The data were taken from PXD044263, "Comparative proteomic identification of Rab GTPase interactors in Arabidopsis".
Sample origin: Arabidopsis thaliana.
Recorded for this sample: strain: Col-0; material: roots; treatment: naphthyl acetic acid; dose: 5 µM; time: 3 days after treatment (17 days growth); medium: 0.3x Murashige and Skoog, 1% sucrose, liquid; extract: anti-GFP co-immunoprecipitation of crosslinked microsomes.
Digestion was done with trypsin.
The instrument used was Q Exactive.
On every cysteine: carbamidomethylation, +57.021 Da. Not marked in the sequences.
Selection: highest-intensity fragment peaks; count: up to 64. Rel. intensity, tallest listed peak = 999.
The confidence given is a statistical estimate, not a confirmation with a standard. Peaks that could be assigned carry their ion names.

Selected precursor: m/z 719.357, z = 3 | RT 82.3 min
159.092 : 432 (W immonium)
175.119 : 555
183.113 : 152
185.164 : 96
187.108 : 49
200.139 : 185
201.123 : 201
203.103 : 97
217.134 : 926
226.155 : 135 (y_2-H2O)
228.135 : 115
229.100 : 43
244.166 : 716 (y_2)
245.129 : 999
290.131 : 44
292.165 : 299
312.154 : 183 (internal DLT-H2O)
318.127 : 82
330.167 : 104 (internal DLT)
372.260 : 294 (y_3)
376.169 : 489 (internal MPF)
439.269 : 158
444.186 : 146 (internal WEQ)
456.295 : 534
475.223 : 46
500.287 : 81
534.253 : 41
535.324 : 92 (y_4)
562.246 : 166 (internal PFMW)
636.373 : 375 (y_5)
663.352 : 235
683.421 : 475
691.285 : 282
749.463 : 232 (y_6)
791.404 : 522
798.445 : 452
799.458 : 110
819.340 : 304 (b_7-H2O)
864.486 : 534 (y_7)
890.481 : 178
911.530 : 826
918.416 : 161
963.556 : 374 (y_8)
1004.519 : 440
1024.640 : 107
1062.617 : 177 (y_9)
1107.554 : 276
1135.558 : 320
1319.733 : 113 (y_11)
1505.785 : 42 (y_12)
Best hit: GSMPFMWEQVVDLTYKPK
Confidence: confident, 99%
Lower-ranked matches: none
Modifications: none; Elemental formula: C100H150N22O27S2; Calculated monoisotopic mass: 2155.0482 Da; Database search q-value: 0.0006; Residues the ladder does not order: G1-M6, E8-Q9, P17-K18